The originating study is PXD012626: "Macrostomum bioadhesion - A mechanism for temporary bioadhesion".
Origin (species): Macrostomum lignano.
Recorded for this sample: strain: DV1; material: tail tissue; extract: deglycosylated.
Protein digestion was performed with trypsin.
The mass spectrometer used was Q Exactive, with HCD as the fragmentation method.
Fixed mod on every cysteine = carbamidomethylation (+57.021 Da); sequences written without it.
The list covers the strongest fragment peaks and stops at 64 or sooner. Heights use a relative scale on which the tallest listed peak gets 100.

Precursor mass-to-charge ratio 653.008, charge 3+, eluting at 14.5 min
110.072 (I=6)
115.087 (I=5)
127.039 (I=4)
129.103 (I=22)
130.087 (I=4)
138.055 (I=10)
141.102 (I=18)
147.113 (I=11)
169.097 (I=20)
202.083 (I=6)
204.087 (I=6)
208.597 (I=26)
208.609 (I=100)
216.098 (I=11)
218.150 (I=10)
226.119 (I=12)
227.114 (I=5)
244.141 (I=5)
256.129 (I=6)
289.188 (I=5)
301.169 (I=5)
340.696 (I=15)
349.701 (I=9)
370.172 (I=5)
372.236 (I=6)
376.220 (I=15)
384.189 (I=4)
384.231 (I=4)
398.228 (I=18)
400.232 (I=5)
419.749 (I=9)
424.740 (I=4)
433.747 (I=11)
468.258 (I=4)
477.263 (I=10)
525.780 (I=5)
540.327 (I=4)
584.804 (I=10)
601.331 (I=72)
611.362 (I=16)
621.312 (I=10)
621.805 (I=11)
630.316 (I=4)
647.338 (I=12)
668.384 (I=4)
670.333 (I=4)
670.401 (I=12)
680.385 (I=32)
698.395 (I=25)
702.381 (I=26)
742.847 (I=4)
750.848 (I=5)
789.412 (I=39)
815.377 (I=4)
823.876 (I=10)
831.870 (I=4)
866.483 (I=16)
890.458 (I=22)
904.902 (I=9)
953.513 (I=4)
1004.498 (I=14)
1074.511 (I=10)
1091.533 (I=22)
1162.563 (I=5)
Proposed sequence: SRKPAASPASNTSTPQSAAK (0.99)
Modifications: none; Elemental formula: C80H137N27O30; Theoretical neutral mass: 1956.0025 Da; Bonds covered: 16 of 19; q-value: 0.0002; Precursor neutral mass: 1956.002 Da; Residues the ladder does not order: S1-R2, P4-A5, P15-Q16
Ions assigned: 129.103 y1-H2O, 130.087 y1-NH3, 141.102 int(PA-CO), 147.113 y1, 169.097 int(PA), 202.083 int(SN), 216.098 int(NT), 218.150 y2, 226.119 int(PQ), 227.114 b2-NH3, 244.141 b2, 256.129 int(ASP), 289.188 y3, 301.169 y6^2, 340.696 b7-H2O^2, 349.701 b7^2, 370.172 int(PASN), 372.236 b3, 376.220 y4, 384.189 int(PQSA), 398.228 b8^2, 424.740 b9-H2O^2, 433.747 b9^2, 468.258 b10-H2O^2, 477.263 b10^2, 540.327 b5, 584.804 b12^2, 601.331 y6, 611.362 b6, 621.312 y13-H2O^2, 621.805 y13-NH3^2, 630.316 y13^2, 647.338 parent-NH3^3, 670.333 b14-NH3^2, 670.401 a7, 680.385 b7-H2O, 698.395 b7, 702.381 y7, 789.412 y8, 866.483 b9, 890.458 y9, 953.513 b10, 1004.498 y10, 1074.511 y11-NH3, 1091.533 y11, 1162.563 y12